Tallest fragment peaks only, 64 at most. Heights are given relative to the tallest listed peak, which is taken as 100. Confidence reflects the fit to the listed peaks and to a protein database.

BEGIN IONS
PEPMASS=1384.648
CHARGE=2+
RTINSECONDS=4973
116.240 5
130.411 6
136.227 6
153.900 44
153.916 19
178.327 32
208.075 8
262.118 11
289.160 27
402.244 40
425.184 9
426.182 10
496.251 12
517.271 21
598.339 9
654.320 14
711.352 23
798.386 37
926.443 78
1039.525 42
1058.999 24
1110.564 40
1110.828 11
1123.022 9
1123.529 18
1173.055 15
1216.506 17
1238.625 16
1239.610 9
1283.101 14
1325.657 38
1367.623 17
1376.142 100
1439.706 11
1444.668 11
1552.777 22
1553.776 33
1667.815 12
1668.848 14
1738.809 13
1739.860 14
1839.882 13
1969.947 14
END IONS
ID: GFGYVEFETADNLSQALGASGHDLGGR, 99%
Explained intensity: 66%
Cleavages seen: 17 of 26
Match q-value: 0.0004
From protein: BY PROTMAP: gi|472581792|gb|EMS19507.1| translation initiation factor eIF-4B [Rhodosporidium toruloides NP11] gi|647402528|emb|CDR48761.1| RHTO0S20e00826g1_1 [Rhodosporidium toruloides] (FGENESH: predicted gene_15.31, A0A0K3CMK3)
Protein's organism: Rhodotorula toruloides
Observed mass: 2767.281 Da
Fragment assignments:
ion	m/z
b3	262.12
y3	289.16
y4	402.24
b4	425.18
y5	517.27
y6	654.32
y7	711.35
y8	798.39
y10	926.44
y11	1039.53
y12	1110.56
y22^2	1123.02
y22^2 M+1	1123.53
b11	1216.51
y13	1238.63
y14	1325.66
precursor-17^2	1376.14
y16	1552.78
y16 M+1	1553.78
y17	1667.82
y19	1839.88

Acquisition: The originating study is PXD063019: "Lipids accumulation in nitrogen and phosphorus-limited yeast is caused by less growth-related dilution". The study's record names Yarrowia lipolytica and Rhodotorula toruloides. Sample details: strain: IFO0880; material: cells; method: label-free data-dependent acquisition, Orbitrap Fusion Lumos. Enzyme used for proteolysis: trypsin. MS2 fragmentation method: HCD.